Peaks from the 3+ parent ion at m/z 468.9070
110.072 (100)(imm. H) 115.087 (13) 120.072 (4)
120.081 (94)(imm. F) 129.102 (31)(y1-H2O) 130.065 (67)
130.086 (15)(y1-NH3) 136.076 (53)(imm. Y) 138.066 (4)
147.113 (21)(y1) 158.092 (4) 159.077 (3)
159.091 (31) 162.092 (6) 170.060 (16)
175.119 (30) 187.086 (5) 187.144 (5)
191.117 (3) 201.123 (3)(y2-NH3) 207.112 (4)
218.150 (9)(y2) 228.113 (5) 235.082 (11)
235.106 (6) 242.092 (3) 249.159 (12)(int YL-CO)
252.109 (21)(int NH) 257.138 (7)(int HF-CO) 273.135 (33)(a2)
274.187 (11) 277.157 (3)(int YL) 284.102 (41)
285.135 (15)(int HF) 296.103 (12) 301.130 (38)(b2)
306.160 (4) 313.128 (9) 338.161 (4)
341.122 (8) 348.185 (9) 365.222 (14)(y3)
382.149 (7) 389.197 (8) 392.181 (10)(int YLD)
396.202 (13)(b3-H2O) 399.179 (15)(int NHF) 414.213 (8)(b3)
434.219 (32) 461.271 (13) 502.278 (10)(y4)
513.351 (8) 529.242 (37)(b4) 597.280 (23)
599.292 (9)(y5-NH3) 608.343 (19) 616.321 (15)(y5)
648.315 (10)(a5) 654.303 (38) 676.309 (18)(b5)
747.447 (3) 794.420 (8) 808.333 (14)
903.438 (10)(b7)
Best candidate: HYLDFINHFAK
Est. probability: 99%
PTMs: none
Formula: C68H93N17O16
Monoisotopic mass: 1403.6986 Da
Precursor mass error: +0.4 ppm
Intensity explained: 56%
Backbone bonds with an ion: 9 of 10
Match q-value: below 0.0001
Protein: Dynein heavy chain, cytoplasmic (DPMN_093307, A0A9D4R1R3)
Location: 3335-3345
Neutral mass: 1403.699 Da

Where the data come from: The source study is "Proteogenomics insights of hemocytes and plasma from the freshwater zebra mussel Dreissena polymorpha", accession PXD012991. Taxonomy: Dreissena polymorpha. Protease: trypsin. MS instrument: Q Exactive.